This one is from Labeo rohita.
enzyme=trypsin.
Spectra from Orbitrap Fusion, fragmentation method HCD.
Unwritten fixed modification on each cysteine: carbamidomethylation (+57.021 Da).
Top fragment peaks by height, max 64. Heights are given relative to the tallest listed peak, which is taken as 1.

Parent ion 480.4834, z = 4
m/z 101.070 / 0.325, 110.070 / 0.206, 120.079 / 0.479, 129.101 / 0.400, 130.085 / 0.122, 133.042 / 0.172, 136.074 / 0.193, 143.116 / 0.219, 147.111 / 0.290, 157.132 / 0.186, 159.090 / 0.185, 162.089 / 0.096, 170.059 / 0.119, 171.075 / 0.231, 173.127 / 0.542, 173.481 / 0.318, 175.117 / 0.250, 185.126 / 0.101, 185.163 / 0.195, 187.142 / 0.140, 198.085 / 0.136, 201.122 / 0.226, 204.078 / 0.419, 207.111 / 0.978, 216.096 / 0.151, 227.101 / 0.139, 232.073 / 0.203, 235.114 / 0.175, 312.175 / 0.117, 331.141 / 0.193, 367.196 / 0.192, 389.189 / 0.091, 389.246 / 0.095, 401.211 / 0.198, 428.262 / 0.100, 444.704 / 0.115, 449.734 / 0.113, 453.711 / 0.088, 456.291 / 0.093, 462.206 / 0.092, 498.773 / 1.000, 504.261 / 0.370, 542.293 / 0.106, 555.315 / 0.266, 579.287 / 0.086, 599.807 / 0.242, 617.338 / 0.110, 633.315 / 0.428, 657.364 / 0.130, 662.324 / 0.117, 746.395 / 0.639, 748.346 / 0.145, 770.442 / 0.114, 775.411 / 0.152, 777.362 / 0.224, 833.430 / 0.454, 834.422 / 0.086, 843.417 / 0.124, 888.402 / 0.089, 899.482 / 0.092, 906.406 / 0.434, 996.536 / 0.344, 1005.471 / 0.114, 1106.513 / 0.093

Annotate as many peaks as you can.
  147.111 y1
  367.196 y3
  504.261 y4
  617.338 y5
  777.362 y6
  389.189 y6²⁺
  906.406 y7
  453.711 y7²⁺
  1005.471 y8
  1106.513 y9
  235.114 b4²⁺
  129.101 y1-H2O
  130.085 y1-NH3
  888.402 y7-H2O
  444.704 y7-H2O²⁺
  207.111 a2
  579.287 internal-PHGSTV
  110.070 Imm-H
  120.079 Imm-F
  133.042 Imm-C(cam)
  136.074 Imm-Y

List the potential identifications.
SFPHGSTVTVECIHGYK [secure, 99%]

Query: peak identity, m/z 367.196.
The signal at m/z 367.196 corresponds to y3, namely the last 3 residues (GYK), charge 1+.

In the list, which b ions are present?
b4.

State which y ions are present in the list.
y1, y3, y4, y5, y6, y7, y8 and y9.